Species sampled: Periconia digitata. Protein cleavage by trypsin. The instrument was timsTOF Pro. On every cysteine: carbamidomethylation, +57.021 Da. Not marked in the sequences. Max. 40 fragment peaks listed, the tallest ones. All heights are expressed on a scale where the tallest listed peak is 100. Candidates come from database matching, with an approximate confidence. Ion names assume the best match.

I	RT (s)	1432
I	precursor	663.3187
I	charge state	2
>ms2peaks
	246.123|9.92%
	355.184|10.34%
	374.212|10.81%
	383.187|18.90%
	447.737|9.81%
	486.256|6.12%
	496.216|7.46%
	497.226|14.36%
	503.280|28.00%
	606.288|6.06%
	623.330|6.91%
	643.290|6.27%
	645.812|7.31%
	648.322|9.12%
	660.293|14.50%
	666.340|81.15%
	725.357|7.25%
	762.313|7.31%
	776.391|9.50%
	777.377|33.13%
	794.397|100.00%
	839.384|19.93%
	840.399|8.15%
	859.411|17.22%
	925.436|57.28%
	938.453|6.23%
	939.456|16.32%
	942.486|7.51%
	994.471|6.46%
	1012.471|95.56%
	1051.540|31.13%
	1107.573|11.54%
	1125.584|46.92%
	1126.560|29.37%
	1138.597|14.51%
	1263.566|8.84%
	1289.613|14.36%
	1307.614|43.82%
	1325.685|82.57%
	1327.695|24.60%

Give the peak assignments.
503.280 y4 | 666.340 y5 | 794.397 y6 | 925.436 y7 | 1012.471 y8 | 660.293 b6 | 486.256 y4-NH3 | 648.322 y5-H2O | 776.391 y6-H2O | 777.377 y6-NH3 | 383.187 b4-H2O

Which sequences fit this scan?
  EALSMQYENLK	0.99

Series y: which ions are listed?
y4, y5, y6, y7 and y8.